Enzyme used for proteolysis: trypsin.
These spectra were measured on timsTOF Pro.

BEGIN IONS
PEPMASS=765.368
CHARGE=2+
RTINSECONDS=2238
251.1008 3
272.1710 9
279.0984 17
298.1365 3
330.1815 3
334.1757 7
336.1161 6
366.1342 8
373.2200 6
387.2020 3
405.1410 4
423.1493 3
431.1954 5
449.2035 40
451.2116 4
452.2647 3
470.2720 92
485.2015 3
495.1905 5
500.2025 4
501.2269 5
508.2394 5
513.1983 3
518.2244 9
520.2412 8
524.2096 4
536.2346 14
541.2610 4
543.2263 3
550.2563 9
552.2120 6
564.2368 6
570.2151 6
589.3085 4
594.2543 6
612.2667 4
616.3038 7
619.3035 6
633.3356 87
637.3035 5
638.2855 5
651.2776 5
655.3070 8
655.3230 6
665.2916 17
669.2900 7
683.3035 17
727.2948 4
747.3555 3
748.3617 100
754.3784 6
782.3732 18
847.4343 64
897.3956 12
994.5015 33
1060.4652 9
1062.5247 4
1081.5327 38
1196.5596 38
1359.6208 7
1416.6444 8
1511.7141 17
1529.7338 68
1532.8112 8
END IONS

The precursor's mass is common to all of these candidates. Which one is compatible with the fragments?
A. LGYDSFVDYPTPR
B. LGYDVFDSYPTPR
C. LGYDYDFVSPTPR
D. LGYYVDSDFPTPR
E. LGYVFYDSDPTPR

A
The matched b and y ions number 18 for A, 13 for B, 13 for C, 8 for D and 8 for E.

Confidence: 99%
Peaks accounted for:
748.3617 → y6
470.2720 → y4
633.3356 → y5
1529.7338 → precursor
847.4343 → y7
449.2035 → b4
1196.5596 → y10
1081.5327 → y9
994.5015 → y8
782.3732 → b7
683.3035 → b6
279.0984 → internal YD
665.2916 → b6-H2O
536.2346 → b5
897.3956 → b8
272.1710 → y2
518.2244 → b5-H2O
1060.4652 → b9
655.3070 → a6
1416.6444 → y12
334.1757 → b3
616.3038 → y5-NH3
1359.6208 → y11
373.2200 → y3
754.3784 → a7
336.1161 → internal GYD
431.1954 → b4-H2O
508.2394 → a5
423.1493 → internal GYDS
452.2647 → y4-H2O
513.1983 → internal YDSF
251.1008 → internal YD-CO